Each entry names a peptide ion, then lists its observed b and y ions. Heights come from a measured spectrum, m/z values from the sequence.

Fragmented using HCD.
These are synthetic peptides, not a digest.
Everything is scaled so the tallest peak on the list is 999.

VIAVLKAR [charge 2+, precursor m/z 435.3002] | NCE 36
175.119: 175 (y1); 213.160: 230 (b2)
244.171: 45 (y4²⁺); 246.156: 65 (y2)
284.197: 141 (b3); 293.705: 54 (y5²⁺)
329.224: 87 (y6²⁺); 374.251: 145 (y3)
383.265: 4 (b4); 385.766: 22 (y7²⁺)
487.335: 343 (y4); 586.404: 249 (y5)
657.441: 999 (y6); 770.525: 96 (y7)

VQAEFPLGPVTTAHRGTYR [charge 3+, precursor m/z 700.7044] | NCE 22
228.134: 353 (b2); 299.171: 105 (b3)
428.214: 125 (b4); 575.282: 110 (b5)
658.347: 112 (y12²⁺); 672.335: 41 (b6)
714.889: 35 (y13²⁺); 763.415: 893 (y14²⁺)
836.950: 411 (y15²⁺); 901.471: 250 (y16²⁺)
936.989: 999 (y17²⁺)

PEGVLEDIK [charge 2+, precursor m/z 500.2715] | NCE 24
147.113: 835 (y1); 227.103: 491 (b2)
260.197: 999 (y2); 284.124: 188 (b3)
383.193: 224 (b4); 504.266: 90 (y4)
617.350: 262 (y5); 740.346: 723 (b7)
773.440: 929 (y7); 902.483: 494 (y8)

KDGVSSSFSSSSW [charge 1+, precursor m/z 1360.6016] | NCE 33
205.097: 143 (y1); 244.129: 598 (b2)
292.129: 204 (y2); 301.151: 121 (b3)
400.219: 235 (b4); 466.193: 111 (y4)
487.251: 508 (b5); 553.225: 212 (y5)
574.283: 509 (b6); 661.315: 597 (b7)
700.294: 196 (y6); 808.384: 999 (b8)
895.416: 616 (b9); 961.390: 95 (y9)
982.448: 443 (b10); 1069.480: 343 (b11)
1156.512: 352 (b12)

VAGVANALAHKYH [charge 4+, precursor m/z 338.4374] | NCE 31
156.077: 939 (y1); 171.113: 406 (b2)
228.134: 999 (b3); 292.651: 506 (y4²⁺)
319.140: 364 (y2); 327.203: 325 (b4)
328.169: 498 (y5²⁺); 384.711: 217 (y6²⁺)
398.240: 55 (b5); 420.230: 215 (y7²⁺)
447.235: 374 (y3); 477.251: 65 (y8²⁺)
512.283: 16 (b6); 512.770: 56 (y9²⁺)
584.294: 306 (y4); 590.815: 11 (y11²⁺)
655.331: 364 (y5); 768.415: 72 (y6)
839.452: 22 (y7)

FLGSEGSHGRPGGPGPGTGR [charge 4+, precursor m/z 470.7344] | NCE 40
175.119: 624 (y1); 232.140: 64 (y2)
244.135: 96 (y5²⁺); 261.160: 104 (b2)
333.188: 77 (y3); 390.210: 125 (y4)
401.543: 476 (y13³⁺); 426.720: 84 (y10²⁺)
430.553: 141 (y14³⁺); 449.561: 337 (y15³⁺)
487.262: 295 (y5); 492.575: 134 (y16³⁺)
504.770: 93 (y11²⁺); 521.585: 130 (y17³⁺)
533.281: 999 (y12²⁺); 540.593: 258 (y18³⁺)
544.284: 237 (y6); 601.810: 748 (y13²⁺)
641.337: 163 (y7); 645.327: 451 (y14²⁺)
673.837: 928 (y15²⁺); 738.359: 315 (y16²⁺)
781.875: 126 (y17²⁺); 810.385: 180 (y18²⁺)
852.432: 361 (y10)

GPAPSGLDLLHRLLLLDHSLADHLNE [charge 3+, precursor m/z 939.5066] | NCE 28
155.081: 999 (b2); 226.119: 650 (b3)
262.103: 210 (y2); 323.171: 53 (b4)
375.187: 104 (y3); 467.225: 28 (b6)
512.246: 332 (y4); 518.246: 106 (y9²⁺)
575.760: 27 (y10²⁺); 580.309: 66 (b7)
607.836: 54 (b12²⁺); 627.273: 97 (y5)
632.302: 42 (y11²⁺); 664.378: 102 (b13²⁺)
688.844: 21 (y12²⁺); 695.336: 71 (b8)
698.310: 95 (y6); 720.920: 209 (b14²⁺)
777.462: 330 (b15²⁺); 811.394: 70 (y7)
834.004: 156 (b16²⁺); 879.979: 62 (y15²⁺)
891.517: 458 (b17²⁺); 898.427: 160 (y8)
921.504: 81 (b10); 948.508: 125 (y16²⁺)
960.047: 102 (b18²⁺); 1003.563: 61 (b19²⁺)
1005.050: 80 (y17²⁺); 1035.485: 336 (y9)
1058.563: 35 (b11); 1060.105: 44 (b20²⁺)
1061.592: 196 (y18²⁺); 1095.623: 136 (b21²⁺)
1119.105: 141 (y19²⁺); 1150.512: 162 (y10)
1153.137: 334 (b22²⁺); 1175.647: 92 (y20²⁺)
1204.158: 148 (y21²⁺); 1221.666: 201 (b23²⁺)
1247.674: 251 (y22²⁺); 1263.596: 116 (y11)
1278.208: 114 (b24²⁺); 1296.201: 962 (y23²⁺)
1331.719: 271 (y24²⁺); 1376.680: 107 (y12)
1782.027: 32 (b17)

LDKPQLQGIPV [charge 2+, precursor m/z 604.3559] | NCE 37
118.086: 32 (y1); 215.139: 999 (y2)
357.213: 24 (b3); 582.325: 32 (b5)
695.409: 26 (b6); 880.489: 66 (b8)
993.573: 26 (b9)

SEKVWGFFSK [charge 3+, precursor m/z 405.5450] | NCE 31
147.113: 417 (y1); 191.110: 26 (y3²⁺)
217.082: 173 (b2); 234.145: 999 (y2)
264.644: 60 (y4²⁺); 293.155: 28 (y5²⁺)
315.666: 29 (b5²⁺); 344.177: 48 (b6²⁺)
345.177: 106 (b3); 381.213: 929 (y3)
386.195: 14 (y6²⁺); 444.245: 317 (b4)
499.777: 94 (y8²⁺); 528.282: 286 (y4)
585.303: 809 (y5); 687.346: 190 (b6)
771.382: 497 (y6); 834.414: 37 (b7)
870.451: 269 (y7)

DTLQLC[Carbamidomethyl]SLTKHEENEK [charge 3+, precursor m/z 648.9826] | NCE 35
147.113: 380 (y1); 217.082: 867 (b2)
276.155: 126 (y2); 330.166: 134 (b3)
390.198: 241 (y3); 393.175: 116 (y6²⁺)
457.222: 26 (y7²⁺); 458.225: 125 (b4)
507.746: 90 (y8²⁺); 519.241: 213 (y4)
564.288: 120 (y9²⁺); 571.309: 47 (b5)
607.804: 270 (y10²⁺); 648.284: 219 (y5)
687.820: 778 (y11²⁺); 744.362: 999 (y12²⁺)
785.342: 715 (y6); 808.391: 448 (y13²⁺)
864.933: 295 (y14²⁺); 913.437: 238 (y7)
1014.485: 335 (y8); 1127.569: 94 (y9)
1214.601: 223 (y10); 1374.632: 83 (y11)

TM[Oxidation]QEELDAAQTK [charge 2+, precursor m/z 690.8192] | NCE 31
147.113: 144 (y1); 248.160: 378 (y2)
249.090: 943 (b2); 376.219: 184 (y3)
377.149: 341 (b3); 447.256: 322 (y4)
506.192: 182 (b4); 518.293: 559 (y5)
633.320: 586 (y6); 640.295: 112 (y11²⁺)
746.404: 515 (y7); 875.447: 672 (y8)
1004.490: 617 (y9); 1132.548: 999 (y10)

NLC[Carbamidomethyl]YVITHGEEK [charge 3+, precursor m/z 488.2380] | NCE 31
147.113: 331 (y1); 228.134: 311 (b2)
276.155: 235 (y2); 300.143: 93 (y5²⁺)
350.667: 107 (y6²⁺); 388.165: 100 (b3)
407.209: 304 (y7²⁺); 456.743: 183 (y8²⁺)
462.219: 382 (y4); 529.758: 44 (b9²⁺)
538.275: 294 (y9²⁺); 599.278: 467 (y5)
618.290: 523 (y10²⁺); 700.326: 933 (y6)
813.410: 999 (y7); 912.479: 727 (y8)
1075.542: 167 (y9)

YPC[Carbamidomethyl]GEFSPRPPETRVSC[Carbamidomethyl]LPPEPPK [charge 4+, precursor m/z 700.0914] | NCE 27
147.113: 142 (y1); 171.113: 38 (y3²⁺)
244.166: 198 (y2); 261.123: 154 (b2)
341.218: 999 (y3); 421.154: 80 (b3)
653.016: 50 (y17³⁺); 664.366: 46 (y6)
674.305: 34 (b17³⁺); 682.026: 88 (y18³⁺)
690.869: 146 (y12²⁺); 712.000: 94 (b18³⁺)
731.049: 113 (y19³⁺); 774.063: 44 (y20³⁺)
793.070: 352 (y21³⁺); 819.716: 498 (b21³⁺)
846.414: 747 (y22³⁺); 852.443: 78 (y15²⁺)
878.765: 299 (y23³⁺); 937.481: 111 (y8)
1067.496: 50 (b18²⁺)